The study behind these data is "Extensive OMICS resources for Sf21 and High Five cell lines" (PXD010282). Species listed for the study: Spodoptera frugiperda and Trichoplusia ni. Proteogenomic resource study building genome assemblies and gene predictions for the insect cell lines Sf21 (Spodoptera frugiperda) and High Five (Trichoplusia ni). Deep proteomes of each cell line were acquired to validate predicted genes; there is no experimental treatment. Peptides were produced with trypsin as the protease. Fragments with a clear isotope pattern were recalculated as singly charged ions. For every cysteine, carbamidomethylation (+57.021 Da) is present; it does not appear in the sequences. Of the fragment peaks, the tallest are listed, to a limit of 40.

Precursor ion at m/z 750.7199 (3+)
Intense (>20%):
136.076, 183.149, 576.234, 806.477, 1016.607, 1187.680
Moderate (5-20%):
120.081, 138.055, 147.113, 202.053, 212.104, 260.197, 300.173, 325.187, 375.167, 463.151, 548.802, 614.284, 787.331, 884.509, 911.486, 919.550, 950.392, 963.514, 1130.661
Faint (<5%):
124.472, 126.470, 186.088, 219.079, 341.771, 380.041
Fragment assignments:
* 147.113 = y1
* 260.197 = y2
* 806.477 = y7
* 919.550 = y8
* 1016.607 = y9
* 1130.661 = y10
* 1187.680 = y11
* 219.079 = b2
* 463.151 = b4
* 576.234 = b5
* 787.331 = b7
* 950.392 = b8
* 186.088 = internal NA
* 212.104 = internal PN
* 325.187 = internal IPN
* 375.167 = internal PNY
* 120.081 = F immonium
* 136.076 = Y immonium
Shortlist:
1) AM(ox)EDIPNYLGNPINAFTLIK | 99%
Theoretical neutral mass: 2249.1402 Da
Error: -1.0 ppm
Matched intensity: 77%
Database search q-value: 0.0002
Neutral mass: 2249.138 Da
Residues the ladder does not order: A1-M2, E3-D4, P6-N7, N14-L18